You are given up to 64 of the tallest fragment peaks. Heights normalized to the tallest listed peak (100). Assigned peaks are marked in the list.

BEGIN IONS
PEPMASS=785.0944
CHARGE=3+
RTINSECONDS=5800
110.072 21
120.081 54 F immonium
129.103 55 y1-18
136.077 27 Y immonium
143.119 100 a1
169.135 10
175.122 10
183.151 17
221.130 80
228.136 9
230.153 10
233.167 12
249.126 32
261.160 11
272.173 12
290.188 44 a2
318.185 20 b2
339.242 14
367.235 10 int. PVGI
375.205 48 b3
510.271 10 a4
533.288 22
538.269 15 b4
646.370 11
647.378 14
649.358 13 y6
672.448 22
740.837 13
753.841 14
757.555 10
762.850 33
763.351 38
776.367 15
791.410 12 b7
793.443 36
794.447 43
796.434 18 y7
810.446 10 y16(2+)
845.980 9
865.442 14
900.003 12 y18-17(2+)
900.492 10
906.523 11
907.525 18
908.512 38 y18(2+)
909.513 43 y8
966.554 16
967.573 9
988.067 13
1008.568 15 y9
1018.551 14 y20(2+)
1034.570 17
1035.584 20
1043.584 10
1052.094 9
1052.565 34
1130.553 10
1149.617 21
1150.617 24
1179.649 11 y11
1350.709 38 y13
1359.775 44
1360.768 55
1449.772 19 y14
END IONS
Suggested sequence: [+57.0215]-IFGYPVGIVGNNGVLFSESAKK, probability 70%
Measured neutral mass: 2352.261 Da

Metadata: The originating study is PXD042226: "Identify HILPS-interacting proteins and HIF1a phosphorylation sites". Sample source (organism): Homo sapiens. Sample conditions: material: RNA pull-down eluate; treatment: bait: biotinylated sense HILPS RNA. The enzyme used for digestion was trypsin. Instrument: Q Exactive; fragmentation: HCD.